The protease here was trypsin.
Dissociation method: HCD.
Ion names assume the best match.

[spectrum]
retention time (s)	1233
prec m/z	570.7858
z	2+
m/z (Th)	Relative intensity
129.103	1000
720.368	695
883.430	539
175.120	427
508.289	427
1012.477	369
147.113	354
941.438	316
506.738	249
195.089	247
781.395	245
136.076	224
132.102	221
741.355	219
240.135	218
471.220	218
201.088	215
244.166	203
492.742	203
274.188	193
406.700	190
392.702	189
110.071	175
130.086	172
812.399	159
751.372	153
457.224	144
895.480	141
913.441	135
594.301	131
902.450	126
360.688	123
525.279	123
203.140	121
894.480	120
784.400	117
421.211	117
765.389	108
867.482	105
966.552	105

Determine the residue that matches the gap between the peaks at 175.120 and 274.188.
The gap comes to 99.068. The residue that fits is valine (V), residue mass 99.068.

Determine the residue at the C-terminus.
Arginine (R).

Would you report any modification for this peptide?
No.

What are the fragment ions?
  136.08 immonium Y
  175.12 y1
  240.14 b2-H2O
  274.19 y2
  360.69 y6²⁺
  421.21 b3
  506.74 y8²⁺
  508.29 y4
  720.37 y6
  883.43 y7
  1012.48 y8

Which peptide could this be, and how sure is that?
KEYPDAYVR [confident, 99%]

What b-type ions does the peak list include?
b3.